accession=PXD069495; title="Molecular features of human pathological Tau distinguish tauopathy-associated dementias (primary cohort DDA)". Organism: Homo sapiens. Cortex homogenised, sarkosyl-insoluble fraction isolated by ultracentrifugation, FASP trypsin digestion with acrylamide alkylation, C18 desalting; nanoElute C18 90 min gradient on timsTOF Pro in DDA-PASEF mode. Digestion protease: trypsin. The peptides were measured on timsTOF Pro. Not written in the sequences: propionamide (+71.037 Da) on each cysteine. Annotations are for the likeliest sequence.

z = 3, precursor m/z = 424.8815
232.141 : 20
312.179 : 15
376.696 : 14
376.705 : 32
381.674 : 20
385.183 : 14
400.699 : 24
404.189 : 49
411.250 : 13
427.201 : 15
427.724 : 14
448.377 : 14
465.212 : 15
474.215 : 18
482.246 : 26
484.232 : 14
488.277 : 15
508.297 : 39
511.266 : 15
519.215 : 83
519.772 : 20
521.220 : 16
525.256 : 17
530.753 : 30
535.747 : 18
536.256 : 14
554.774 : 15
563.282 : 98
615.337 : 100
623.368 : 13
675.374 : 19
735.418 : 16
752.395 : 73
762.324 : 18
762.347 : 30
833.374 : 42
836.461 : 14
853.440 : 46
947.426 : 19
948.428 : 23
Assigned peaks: 312.179 y2 +HR | 411.250 y3 +V | 615.337 y5 +GF | 752.395 y6 +H | 376.705 y6^2 | 853.440 y7 +T | 519.772 y9^2 +GQ | 563.282 y10^2 +S | 482.246 y8-H2O^2 | 554.774 y10-NH3^2
Sequences that fit:
* FSGQTHGFVHR: near certain
Mods: none; Elemental formula: C57H81N19O15; Bond coverage: 7 of 10; Protein match: Carboxymethylenebutenolidase homolog (CMBL, Q96DG6); Protein positions: 207-217; Precursor neutral mass: 1271.623 Da; Order not shown by the fragments: G3-Q4, G7-F8, H10-R11